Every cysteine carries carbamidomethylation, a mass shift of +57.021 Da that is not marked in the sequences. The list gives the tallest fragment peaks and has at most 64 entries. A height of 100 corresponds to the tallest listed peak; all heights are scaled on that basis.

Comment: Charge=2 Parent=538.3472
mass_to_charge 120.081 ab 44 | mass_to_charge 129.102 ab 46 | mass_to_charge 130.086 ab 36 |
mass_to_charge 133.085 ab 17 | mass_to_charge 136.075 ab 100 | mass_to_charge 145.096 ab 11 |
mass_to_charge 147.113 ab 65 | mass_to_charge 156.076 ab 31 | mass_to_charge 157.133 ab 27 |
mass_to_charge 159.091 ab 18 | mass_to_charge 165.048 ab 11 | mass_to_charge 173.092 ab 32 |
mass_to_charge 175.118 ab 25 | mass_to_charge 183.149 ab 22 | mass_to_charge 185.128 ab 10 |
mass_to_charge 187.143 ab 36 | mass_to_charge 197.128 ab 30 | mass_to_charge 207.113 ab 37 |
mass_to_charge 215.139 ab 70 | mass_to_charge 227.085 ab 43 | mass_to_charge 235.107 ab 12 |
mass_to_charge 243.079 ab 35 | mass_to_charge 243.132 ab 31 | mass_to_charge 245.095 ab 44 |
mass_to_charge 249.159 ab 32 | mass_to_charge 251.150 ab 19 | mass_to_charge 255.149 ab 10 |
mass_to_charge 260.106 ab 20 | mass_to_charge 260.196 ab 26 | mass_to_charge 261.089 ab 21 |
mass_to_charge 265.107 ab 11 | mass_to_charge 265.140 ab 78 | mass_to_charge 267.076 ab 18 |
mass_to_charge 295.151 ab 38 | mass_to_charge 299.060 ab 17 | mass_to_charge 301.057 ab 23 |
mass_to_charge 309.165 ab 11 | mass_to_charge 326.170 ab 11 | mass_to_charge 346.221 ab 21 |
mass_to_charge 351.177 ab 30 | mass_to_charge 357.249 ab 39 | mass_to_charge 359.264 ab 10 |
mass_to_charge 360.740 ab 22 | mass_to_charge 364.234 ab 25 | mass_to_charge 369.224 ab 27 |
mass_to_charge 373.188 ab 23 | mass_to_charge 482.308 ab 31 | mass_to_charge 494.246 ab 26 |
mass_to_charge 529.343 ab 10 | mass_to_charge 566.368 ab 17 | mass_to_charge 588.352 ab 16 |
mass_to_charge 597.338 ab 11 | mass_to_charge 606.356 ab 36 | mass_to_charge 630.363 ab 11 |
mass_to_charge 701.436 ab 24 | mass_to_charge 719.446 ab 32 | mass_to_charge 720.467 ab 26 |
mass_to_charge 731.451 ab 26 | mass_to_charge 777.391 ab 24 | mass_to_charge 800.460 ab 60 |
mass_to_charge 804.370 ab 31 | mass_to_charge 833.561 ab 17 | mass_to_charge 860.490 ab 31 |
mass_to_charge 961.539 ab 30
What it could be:
1. ELIHLLPIK (prob. 0.99)
Formula: C52H90N12O12
Theoretical neutral mass: 1074.6801 Da
Share of listed intensity explained: 29%
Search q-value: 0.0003
Protein match: Nucleolar complex protein 3 homolog (NOC3L, Q8WTT2)
Species: Homo sapiens
Order not fixed by the main ion series: E1-L2, H4-L5
Marked peaks: a2 215.14, y1 147.11, y1-H2O 129.10, y3 357.25, b5 606.36, y1-NH3 130.09, b6 719.45, b2 243.13, y2 260.20, y6 720.47, internal LIH 364.23, b6-H2O 701.44, y6(2+) 360.74, y7 833.56, b5-H2O 588.35, precursor-H2O(2+) 529.34

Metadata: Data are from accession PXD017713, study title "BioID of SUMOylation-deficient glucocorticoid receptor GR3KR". The sample analysed here came from Homo sapiens. Experimental condition: strain: Flp-In 293 T-REx; material: cells; genotype: BirA*-GR3KR SUMOylation-deficient glucocorticoid receptor (K277,293,703R), tetracycline-inducible; treatment: dexamethasone; time: 6 h; extract: Strep-Tactin biotin pull-down. Digestion: trypsin. Instrument: LTQ Orbitrap Elite (fragmentation by HCD).